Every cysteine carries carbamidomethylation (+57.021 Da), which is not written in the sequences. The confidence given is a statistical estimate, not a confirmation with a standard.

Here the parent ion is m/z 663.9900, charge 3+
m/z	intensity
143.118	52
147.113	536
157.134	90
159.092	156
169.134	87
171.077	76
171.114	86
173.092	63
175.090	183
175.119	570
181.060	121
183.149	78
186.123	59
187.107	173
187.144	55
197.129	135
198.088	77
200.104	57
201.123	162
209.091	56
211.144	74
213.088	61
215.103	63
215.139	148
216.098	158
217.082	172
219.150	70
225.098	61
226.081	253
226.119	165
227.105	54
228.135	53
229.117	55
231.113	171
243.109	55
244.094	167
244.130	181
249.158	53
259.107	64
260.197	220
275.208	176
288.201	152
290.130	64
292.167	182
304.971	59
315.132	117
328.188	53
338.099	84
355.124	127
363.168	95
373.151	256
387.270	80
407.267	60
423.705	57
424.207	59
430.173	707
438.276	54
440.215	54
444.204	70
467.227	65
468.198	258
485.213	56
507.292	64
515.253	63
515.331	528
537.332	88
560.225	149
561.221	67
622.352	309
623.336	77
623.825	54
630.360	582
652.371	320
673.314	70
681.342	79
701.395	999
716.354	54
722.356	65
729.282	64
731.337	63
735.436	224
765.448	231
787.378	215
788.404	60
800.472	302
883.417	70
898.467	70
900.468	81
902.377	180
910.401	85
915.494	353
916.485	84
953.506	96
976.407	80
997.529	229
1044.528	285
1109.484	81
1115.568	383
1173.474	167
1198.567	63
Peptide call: QNELM[Oxidation]DKAEDVADQVLR
Reliability: 99%
Molecular formula: C81H136N24O32S | Share of listed intensity explained: 35% | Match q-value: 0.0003 | Measured neutral mass: 1988.948 Da | Stretches of unproven order: Q1-N2, E3-K7
Interpreted peaks: 175.119 [y1]; 225.098 [b2-H2O]; 226.081 [b2-NH3]; 243.109 [b2]; 288.201 [y2]; 315.132 [internal-ADQ]; 355.124 [b3-NH3]; 387.270 [y3]; 467.227 [b4-H2O]; 515.331 [y4]; 630.360 [y5]; 701.395 [y6]; 729.282 [b6-H2O]; 800.472 [y7]; 898.467 [y8-NH3]; 915.494 [y8]; 1044.528 [y9]; 1115.568 [y10]; 1173.474 [b10-NH3]

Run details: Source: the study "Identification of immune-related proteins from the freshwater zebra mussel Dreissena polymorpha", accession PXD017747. The sample is from Dreissena polymorpha. Digestion enzyme: trypsin. Which instrument? Q Exactive HF.